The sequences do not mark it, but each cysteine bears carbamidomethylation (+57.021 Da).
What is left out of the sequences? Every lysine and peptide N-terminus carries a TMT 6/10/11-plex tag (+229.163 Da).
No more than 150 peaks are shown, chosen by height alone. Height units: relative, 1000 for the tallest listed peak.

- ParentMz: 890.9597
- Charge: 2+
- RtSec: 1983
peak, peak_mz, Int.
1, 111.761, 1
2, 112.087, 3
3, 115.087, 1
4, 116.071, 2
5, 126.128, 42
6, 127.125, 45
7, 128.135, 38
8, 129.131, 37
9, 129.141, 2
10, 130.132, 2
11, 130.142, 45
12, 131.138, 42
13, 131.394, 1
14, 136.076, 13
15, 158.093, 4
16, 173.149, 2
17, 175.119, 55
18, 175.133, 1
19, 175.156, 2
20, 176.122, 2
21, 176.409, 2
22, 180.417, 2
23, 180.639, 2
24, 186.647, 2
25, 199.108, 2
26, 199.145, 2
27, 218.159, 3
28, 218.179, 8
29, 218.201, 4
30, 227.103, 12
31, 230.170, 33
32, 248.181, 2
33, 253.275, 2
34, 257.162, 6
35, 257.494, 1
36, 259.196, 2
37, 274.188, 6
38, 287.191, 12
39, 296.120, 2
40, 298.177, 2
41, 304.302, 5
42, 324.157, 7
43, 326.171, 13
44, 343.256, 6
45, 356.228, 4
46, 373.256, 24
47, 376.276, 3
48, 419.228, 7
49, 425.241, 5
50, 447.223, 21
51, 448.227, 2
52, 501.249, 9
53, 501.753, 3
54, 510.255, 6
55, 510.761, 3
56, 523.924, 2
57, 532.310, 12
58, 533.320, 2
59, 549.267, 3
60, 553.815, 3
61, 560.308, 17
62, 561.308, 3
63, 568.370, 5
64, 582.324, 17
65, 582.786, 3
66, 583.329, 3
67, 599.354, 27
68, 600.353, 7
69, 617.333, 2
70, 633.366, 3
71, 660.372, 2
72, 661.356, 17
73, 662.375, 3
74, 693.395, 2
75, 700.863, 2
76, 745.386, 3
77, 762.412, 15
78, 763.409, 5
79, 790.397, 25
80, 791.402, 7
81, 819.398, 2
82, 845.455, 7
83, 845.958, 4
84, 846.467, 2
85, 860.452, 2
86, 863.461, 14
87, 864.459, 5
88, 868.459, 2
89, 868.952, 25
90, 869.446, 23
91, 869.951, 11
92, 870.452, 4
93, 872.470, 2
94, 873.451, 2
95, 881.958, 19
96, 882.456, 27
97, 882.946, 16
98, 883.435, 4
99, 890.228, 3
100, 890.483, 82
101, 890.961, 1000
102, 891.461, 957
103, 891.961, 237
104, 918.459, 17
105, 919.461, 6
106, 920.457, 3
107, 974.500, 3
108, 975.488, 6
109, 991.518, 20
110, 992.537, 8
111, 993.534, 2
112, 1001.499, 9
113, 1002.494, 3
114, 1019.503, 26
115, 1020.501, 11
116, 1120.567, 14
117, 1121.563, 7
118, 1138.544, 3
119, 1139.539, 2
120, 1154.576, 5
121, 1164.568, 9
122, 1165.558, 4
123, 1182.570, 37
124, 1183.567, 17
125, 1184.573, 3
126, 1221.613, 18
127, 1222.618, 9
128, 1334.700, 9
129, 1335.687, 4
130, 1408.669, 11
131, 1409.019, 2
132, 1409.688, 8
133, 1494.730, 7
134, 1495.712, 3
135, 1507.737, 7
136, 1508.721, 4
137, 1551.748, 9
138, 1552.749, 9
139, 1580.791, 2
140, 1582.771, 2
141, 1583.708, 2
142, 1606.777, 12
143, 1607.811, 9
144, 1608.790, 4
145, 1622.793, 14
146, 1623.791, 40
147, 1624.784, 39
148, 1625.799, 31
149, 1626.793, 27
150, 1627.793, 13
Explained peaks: 112.087 = imm R-17, 126.128 = tag reporter, 127.125 = tag reporter, 128.135 = tag reporter, 129.131 = tag reporter, 129.141 = tag reporter, 130.132 = tag reporter, 130.142 = tag reporter, 131.138 = tag reporter, 136.076 = imm Y, 158.093 = y1-17, 175.119 = y1, 176.122 = y1 iso1, 199.108 = int(PE-28), 199.145 = int(VV), 227.103 = int(PE), 230.170 = tag ion, 257.162 = y2-17, 259.196 = a1, 274.188 = y2, 287.191 = b1, 326.171 = int(PEV), 356.228 = y3-17, 373.256 = y3, 419.228 = a2, 425.241 = int(PEVV), 447.223 = b2, 448.227 = b2 iso1, 532.310 = a3, 560.308 = b3, 561.308 = b3 iso1, 582.324 = y5-17, 583.329 = y5-17 iso1, 599.354 = y5, 600.353 = y5 iso1, 661.356 = b4, 745.386 = y6-17, 762.412 = y6, 763.409 = y6 iso1, 790.397 = b5, 791.402 = b5 iso1, 845.455 = y7-18, 863.461 = y7, 864.459 = y7 iso1, 881.958 = precursor-18^2, 882.456 = precursor-17^2, 890.961 = precursor^2, 891.461 = precursor^2 iso1, 891.961 = precursor^2 iso2, 918.459 = b6, 919.461 = b6 iso1, 920.457 = b6 iso2, 974.500 = y8-17, 991.518 = y8, 1001.499 = b7-18, 1002.494 = b7-18 iso1, 1019.503 = b7, 1020.501 = b7 iso1, 1120.567 = y9, 1121.563 = y9 iso1, 1154.576 = a8, 1164.568 = b8-18, 1182.570 = b8, 1183.567 = b8 iso1, 1184.573 = b8 iso2, 1221.613 = y10, 1222.618 = y10 iso1, 1334.700 = y11, 1408.669 = b10, 1494.730 = y12, 1507.737 = b11
Possible sequences:
1. GCLTEQTYPEVVR (99%)
Formula: C74[13C]4H126N19[15N]O25S | Calculated mass: 1779.9028 Da | Error: +1.1 ppm | Source protein: Serine/threonine-protein phosphatase 2A 56 kDa regulatory subunit (Ppp2r5e, A0ABK0LBC2) | Protein positions: 105-117 | Taxon: Rattus norvegicus | Measured neutral mass: 1779.905 Da

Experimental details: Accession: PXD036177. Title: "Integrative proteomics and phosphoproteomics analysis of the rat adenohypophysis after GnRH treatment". Sample from Rattus norvegicus. Experimental condition: material: adenohypophysis; multiplexed conditions: negative control and GnRH (gonadorelin) treated. The protease used was trypsin. Spectra from Q Exactive HF, fragmentation method HCD.